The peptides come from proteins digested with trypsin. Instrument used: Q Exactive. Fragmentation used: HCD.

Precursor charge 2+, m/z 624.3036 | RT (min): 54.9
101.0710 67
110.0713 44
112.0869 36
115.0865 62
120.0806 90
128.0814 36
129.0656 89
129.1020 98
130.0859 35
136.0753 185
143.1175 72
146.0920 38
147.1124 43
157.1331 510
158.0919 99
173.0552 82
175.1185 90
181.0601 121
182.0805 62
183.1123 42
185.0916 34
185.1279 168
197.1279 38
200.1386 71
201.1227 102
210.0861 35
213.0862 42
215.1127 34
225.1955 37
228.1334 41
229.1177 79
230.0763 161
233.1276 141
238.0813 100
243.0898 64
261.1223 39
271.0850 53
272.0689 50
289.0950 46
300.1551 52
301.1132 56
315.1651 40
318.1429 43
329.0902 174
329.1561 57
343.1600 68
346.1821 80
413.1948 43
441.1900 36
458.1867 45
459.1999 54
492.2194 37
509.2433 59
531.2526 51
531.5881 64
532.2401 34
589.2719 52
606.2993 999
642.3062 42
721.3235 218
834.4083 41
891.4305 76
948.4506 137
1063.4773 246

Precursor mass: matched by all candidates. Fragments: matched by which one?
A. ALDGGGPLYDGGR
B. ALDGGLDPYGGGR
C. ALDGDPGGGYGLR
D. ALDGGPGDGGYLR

B - ALDGGLDPYGGGR. Matched b and y ions per candidate: 8 for A, 13 for B, 7 for C and 8 for D.

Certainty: almost certain
Labelled peaks: 175.1185 = y(1), 346.1821 = y(4), 509.2433 = y(5), 606.2993 = y(6), 721.3235 = y(7), 834.4083 = y(8), 891.4305 = y(9), 948.4506 = y(10), 1063.4773 = y(11), 532.2401 = y(11)++, 185.1279 = b(2), 300.1551 = b(3), 642.3062 = b(7), 158.0919 = y(1)-NH3, 215.1127 = y(2)-NH3, 329.1561 = y(4)-NH3, 492.2194 = y(5)-NH3, 589.2719 = y(6)-NH3, 157.1331 = a(2), 173.0552 = internal DG, 185.0916 = internal DP-CO, 201.1227 = internal LD-CO, 213.0862 = internal DP, 228.1334 = internal GGL, 229.1177 = internal LD, 230.0763 = internal DGG, 233.1276 = internal PY-CO, 261.1223 = internal PY, 318.1429 = internal PYG, 343.1600 = internal LDGG, 112.0869 = immonium R-NH3, 136.0753 = immonium Y